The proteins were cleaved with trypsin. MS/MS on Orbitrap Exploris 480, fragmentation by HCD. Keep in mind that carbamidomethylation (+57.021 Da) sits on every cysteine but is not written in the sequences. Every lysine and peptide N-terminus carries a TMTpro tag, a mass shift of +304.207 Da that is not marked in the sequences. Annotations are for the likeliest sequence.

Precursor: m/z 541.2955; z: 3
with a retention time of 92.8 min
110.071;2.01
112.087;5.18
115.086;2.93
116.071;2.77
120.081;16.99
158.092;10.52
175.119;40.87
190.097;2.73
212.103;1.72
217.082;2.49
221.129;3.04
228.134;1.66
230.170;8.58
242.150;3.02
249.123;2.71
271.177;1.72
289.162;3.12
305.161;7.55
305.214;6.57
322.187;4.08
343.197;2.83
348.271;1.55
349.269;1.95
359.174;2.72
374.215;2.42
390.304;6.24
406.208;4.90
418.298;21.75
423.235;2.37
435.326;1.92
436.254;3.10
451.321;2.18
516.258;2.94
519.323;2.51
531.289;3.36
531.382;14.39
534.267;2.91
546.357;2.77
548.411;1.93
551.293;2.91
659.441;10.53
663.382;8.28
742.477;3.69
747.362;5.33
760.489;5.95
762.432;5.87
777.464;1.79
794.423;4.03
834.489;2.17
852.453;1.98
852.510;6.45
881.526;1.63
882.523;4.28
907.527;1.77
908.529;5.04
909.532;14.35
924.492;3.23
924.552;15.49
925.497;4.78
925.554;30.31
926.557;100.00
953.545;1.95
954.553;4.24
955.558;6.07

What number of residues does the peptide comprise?
11 amino acid residues.

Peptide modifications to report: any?
No, none.

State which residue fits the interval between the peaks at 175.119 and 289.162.
The two peaks differ by 114.043; this matches asparagine (N), residue mass 114.043.

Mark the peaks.
175.12 y1+, 289.16 y2+, 531.29 y4+, 747.36 y6+, 418.30 b1+, 546.36 b2+, 762.43 b4+, 158.09 y1-NH3+, 390.30 a1+, 112.09 immonium R-NH3, 305.21 intact tag

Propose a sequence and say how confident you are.
#1 LQTDISELENR (0.99)

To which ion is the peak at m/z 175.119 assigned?
What appears at m/z 175.119 is y1+, namely the last residue (R), charge 1+.

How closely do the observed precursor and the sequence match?
m/z calculated: 541.2954. Resulting error: +0.2 ppm.

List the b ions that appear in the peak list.
b1, b2 and b4.

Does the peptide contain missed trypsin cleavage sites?
None.